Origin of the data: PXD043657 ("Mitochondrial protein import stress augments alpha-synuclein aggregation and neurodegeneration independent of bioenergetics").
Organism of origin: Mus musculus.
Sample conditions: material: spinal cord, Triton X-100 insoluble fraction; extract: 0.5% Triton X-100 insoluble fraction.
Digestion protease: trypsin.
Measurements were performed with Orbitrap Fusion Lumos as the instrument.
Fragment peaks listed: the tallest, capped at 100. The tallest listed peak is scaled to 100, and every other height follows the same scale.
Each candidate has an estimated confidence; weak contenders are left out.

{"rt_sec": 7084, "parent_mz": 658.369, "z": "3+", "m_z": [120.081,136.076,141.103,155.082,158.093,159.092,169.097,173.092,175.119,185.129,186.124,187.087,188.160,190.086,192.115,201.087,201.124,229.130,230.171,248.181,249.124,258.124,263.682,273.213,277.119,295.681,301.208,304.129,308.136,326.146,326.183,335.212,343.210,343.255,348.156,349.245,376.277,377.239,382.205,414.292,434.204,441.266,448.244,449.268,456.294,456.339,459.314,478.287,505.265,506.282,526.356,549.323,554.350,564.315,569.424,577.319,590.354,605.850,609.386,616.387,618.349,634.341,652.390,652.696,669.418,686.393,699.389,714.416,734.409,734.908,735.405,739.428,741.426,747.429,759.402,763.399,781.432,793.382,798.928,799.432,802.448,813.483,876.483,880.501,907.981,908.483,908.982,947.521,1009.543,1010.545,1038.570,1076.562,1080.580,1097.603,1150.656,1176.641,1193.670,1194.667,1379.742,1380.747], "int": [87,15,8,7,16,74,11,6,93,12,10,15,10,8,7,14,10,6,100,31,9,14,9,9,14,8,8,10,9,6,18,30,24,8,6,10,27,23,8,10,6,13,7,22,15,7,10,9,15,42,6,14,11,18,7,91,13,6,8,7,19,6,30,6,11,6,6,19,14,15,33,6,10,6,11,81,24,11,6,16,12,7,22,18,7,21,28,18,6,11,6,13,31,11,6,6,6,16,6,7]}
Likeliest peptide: [TMT6plex]-FEAWLAEVEGRLPAR (confident)
Chemical formula: C88[13C]4H142N23[15N]O24; Explained intensity: 65%; Organism: Mus musculus; Neutral mass: 1972.085 Da
Ion assignments:
ion	m/z
imm. F	120.081
internal PA-28	141.103
y1-17	158.093
imm. W	159.092
internal PA	169.097
internal EA-28	173.092
y1	175.119
internal LA	185.129
internal EA	201.087
y2-17	229.130
tag ion	230.171
internal AW	258.124
y3-17	326.183
y6^2	335.212
y3	343.210
a1	349.245
b1	377.239
y8^2	449.268
y4	456.294
a2	478.287
b2	506.282
a3	549.323
b3	577.319
y11^2	605.850
y6-17	652.390
parent-17^3	652.696
y6	669.418
y13^2	734.409
y13^2 isotope	734.908
a4	735.405
b11^2	759.402
b4	763.399
y7-17	781.432
y14^2	798.928
b5	876.483
y8-17	880.501
b6	947.521
y9-17	1009.543
b7	1076.562
y10-17	1080.580
y10	1097.603
y11-17	1193.670
y12-17	1379.742
y12-17 isotope	1380.747